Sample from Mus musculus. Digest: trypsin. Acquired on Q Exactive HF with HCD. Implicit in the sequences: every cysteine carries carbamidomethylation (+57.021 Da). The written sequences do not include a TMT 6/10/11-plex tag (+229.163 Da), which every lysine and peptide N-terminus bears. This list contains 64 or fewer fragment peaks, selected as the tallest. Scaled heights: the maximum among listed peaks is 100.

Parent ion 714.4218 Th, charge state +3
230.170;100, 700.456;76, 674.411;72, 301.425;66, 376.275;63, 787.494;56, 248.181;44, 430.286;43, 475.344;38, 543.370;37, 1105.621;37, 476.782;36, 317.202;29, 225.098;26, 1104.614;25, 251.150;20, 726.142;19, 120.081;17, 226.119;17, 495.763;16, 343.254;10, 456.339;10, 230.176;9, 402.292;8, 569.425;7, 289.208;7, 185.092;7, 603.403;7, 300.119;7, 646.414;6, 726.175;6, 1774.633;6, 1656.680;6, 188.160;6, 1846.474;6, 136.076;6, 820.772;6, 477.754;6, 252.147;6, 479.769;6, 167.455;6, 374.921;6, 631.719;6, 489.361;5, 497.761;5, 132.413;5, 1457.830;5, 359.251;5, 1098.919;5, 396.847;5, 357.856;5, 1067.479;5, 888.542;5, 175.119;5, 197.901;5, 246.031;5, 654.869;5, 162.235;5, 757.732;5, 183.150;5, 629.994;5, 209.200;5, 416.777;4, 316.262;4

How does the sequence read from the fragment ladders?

Charge 3+ and m/z 714.4218 put the neutral mass of the precursor at 2140.244 Da.

y-ion ladder, read starting at the C-terminus, from H2O plus a proton (19.018):
y1 376.275: +357.257 = K(+229.16)
y2 475.344: +99.069 = V
y3 603.403: +128.059 = Q
y4 700.456: +97.053 = P
Between the last y ion and the whole peptide (MH+): 1440.79 = an unassigned stretch

b-ion series, N-terminus onward, starting at 1.007 (a proton):
b1 317.202: +316.195 = S with the terminal +229.16
b2 430.286: +113.084 = L/I
b3 543.370: +113.084 = L/I
b4 674.411: +131.041 = M
b5 787.494: +113.083 = L/I
b6 888.542: +101.048 = T
b8 1104.614: +216.072 = a gap (could be D + T, or E + S, in either order)

Joining the ladders at b 1104.614 and y 700.456: 337.19 = an unassigned stretch

From these steps alone: SLLMLT[gap 216.072][gap 337.19]PQVK. L is written for L/I.

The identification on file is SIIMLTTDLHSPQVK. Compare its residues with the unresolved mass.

- TD: calculated 216.075, observed 216.072
- LHS: calculated 337.175, observed 337.19
Total: 2140.233 Da calculated, 2140.244 Da from the precursor.

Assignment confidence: near certain, 99%
What each peak is:
| m/z | ion |
|---|---|
| 185.092 | internal SP |
| 225.098 | internal HS |
| 226.119 | internal PQ |
| 230.170 | whole tag |
| 251.150 | internal LH |
| 289.208 | a1 |
| 317.202 | b1 |
| 359.251 | y1-NH3 |
| 376.275 | y1 |
| 402.292 | a2 |
| 430.286 | b2 |
| 475.344 | y2 |
| 543.370 | b3 |
| 603.403 | y3 |
| 646.414 | a4 |
| 674.411 | b4 |
| 700.456 | y4 |
| 787.494 | b5 |
| 888.542 | b6 |
| 1104.614 | b8 |